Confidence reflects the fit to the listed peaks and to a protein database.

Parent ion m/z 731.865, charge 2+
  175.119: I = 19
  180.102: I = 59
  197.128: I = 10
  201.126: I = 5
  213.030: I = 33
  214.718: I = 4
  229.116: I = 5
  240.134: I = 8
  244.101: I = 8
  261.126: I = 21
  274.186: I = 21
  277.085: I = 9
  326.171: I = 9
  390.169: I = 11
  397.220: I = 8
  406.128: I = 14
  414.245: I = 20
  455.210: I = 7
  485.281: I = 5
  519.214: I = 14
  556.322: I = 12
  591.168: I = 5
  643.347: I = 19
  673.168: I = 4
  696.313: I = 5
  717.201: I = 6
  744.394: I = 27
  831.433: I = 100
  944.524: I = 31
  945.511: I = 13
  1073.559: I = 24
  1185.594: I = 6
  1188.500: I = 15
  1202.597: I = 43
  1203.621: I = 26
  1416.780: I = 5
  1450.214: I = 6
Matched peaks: 175.12: y1 +R | 414.25: y4 +PAA | 485.28: y5 +A | 556.32: y6 +A | 643.35: y7 +S | 744.39: y8 +T | 831.43: y9 +S | 944.52: y10 +I | 1073.56: y11 +E | 1202.60: y12 +E | 261.13: b2 +LM[Oxidation] | 390.17: b3 +E | 519.21: b4 +E | 397.22: y4-NH3 | 1185.59: y12-NH3 | 197.13: b2-CH4SO | 326.17: b3-CH4SO | 455.21: b4-CH4SO | 240.13: int AAP | 277.09: int M[Oxidation]E | 406.13: int M[Oxidation]EE
First choice: LM[Oxidation]EEISTSAAPAAR
Certainty: 0.99
Modifications: oxidation on M2; Calculated monoisotopic mass: 1461.7133 Da; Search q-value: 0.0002; Protein match: E1A-binding protein p400 (EP400, Q96L91); Protein's organism: Homo sapiens; Precursor neutral mass: 1461.715 Da

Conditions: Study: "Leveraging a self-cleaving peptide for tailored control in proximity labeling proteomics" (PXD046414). The analysed material came from Homo sapiens. Proteins were digested with trypsin. The data come from Q Exactive HF. Where isotope peaks gave a fragment's charge, it was converted to its singly charged m/z.